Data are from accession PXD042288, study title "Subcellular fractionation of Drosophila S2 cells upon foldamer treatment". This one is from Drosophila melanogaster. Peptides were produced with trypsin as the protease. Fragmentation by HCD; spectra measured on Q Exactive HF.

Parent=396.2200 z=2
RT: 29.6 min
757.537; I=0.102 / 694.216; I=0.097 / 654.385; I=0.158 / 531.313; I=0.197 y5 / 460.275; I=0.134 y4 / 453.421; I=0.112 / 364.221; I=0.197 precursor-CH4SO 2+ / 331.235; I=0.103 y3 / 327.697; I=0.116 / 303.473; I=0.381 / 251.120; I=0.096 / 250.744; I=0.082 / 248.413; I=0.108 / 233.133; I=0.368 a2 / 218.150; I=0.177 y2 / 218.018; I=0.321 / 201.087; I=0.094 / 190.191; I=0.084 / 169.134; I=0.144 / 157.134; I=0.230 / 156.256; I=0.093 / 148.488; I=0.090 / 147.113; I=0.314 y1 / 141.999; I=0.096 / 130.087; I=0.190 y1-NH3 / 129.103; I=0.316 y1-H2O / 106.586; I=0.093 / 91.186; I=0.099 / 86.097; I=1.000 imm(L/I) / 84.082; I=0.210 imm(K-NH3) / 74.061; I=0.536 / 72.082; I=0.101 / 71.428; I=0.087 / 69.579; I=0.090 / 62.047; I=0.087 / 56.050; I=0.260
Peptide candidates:
* M[Oxidation]LAELAK	99%
PTMs: oxidation on M1
Error: -0.5 ppm
Bond coverage: 5 of 6
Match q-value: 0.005
Protein match: Beta-ureidopropionase (pyd3, Q6NP10)
Precursor neutral mass: 790.425 Da